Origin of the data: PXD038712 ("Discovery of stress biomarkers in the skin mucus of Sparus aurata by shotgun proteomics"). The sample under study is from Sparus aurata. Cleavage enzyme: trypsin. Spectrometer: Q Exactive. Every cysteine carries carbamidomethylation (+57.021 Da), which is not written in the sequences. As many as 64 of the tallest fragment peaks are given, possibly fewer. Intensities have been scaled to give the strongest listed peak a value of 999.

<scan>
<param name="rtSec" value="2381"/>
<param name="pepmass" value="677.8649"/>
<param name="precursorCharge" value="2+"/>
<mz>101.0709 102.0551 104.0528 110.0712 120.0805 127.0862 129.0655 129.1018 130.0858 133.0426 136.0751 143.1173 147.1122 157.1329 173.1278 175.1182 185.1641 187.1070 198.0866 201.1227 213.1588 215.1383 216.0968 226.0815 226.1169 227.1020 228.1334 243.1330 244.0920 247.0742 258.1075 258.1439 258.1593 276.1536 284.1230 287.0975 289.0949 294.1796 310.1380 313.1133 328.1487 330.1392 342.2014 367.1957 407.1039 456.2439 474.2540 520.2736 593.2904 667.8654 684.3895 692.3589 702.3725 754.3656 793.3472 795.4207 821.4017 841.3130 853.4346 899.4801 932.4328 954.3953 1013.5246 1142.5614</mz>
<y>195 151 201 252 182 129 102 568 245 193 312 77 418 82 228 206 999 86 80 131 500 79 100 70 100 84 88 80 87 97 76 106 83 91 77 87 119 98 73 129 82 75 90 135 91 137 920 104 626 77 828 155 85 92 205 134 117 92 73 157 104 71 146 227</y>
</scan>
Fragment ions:
147.1122 → y1 +K
276.1536 → y2 +E
474.2540 → y4 +PT
684.3895 → y6 +PL
899.4801 → y8 +SQ
1013.5246 → y9 +N
1142.5614 → y10 +E
213.1588 → b2 +VL
342.2014 → b3 +E
456.2439 → b4 +N
129.1018 → y1-H2O
130.0858 → y1-NH3
258.1439 → y2-H2O
795.4207 → y7-NH3
185.1641 → a2
198.0866 → int SQ-H2O
215.1383 → int LE-CO
216.0968 → int SQ
226.0815 → int EN-H2O
226.1169 → int QP
243.1330 → int LE
244.0920 → int EN
310.1380 → int PTE-H2O
328.1487 → int PTE
330.1392 → int NSQ
101.0709 → imm(Q)
102.0551 → imm(E)
Sequence: VLENSQPLPTEK
Estimated confidence: 99%
Close rivals: nothing close
Formula: C59H99N15O21
Calculated mass: 1353.7140 Da
Explained intensity: 57%
Bonds covered: 7 of 11
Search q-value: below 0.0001
Precursor neutral mass: 1353.715 Da